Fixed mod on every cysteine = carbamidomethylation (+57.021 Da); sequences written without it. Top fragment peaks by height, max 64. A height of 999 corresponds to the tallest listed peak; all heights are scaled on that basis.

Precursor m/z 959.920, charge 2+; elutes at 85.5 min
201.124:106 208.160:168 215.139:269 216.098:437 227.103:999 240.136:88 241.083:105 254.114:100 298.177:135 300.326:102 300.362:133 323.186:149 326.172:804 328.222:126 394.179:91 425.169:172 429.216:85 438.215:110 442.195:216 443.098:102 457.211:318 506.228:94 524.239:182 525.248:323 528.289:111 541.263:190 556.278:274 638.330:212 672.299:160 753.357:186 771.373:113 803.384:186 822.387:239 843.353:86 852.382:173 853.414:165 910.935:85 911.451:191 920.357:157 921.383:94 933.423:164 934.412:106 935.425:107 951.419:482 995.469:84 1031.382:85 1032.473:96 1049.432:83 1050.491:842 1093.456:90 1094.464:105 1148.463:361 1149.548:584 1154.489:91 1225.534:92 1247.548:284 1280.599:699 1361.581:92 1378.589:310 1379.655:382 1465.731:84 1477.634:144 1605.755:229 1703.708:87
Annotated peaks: LS internal (201.124), y2 (208.160), b2 (216.098), PE internal (227.103), y3 (323.186), PEV internal (326.172), b4-NH3 (425.169), y4 (438.215), b4 (442.195), PEVM internal (457.211), b5-NH3 (524.239), y5 (525.248), b5 (541.263), PEVMV internal (556.278), y6 (638.330), b6 (672.299), y7 (753.357), b7 (771.373), y15-H3PO4++ (803.384), y8-H3PO4 (822.387), y15-H2O++ (843.353), y15++ (852.382), b8-NH3 (853.414), precursor-H3PO4++ (910.935), y8 (920.357), precursor-NH3++ (951.419), y9-H2O (1031.382), y10-H3PO4 (1050.491), y10 (1148.463), y11-H3PO4 (1149.548), y11 (1247.548), y12-H3PO4 (1280.599), y12 (1378.589), y13-H3PO4 (1379.655), y13 (1477.634), y15-H3PO4 (1605.755), y15 (1703.708)
Match: TNPEVMVVES[Phospho]DLSDDGK[Label:2H(4)] (prob. 0.99)
PTMs: phosphorylation on S10 and a SILAC label on K17
Elemental formula: C75H120[2H]4N19O35PS
Calculated mass: 1917.8217 Da
Intensity explained: 78%
Backbone bonds with an ion: 12 of 16
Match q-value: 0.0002
Protein: Cell division cycle-associated 7-like protein (CDCA7L, Q96GN5)
Organism: Homo sapiens

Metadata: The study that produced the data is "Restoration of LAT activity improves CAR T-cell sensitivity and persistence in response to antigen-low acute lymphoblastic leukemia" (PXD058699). Species sampled: Homo sapiens. Sample details: strain: Jurkat (CD22BBz CAR clone) co-incubated with NALM6; material: cells; time: 15 min co-incubation; extract: phosphopeptides (TiO2 and Fe-NTA enrichment); fraction: high pH fraction 6. The sample was digested using trypsin. Data were collected with HCD fragmentation on Q Exactive HF-X.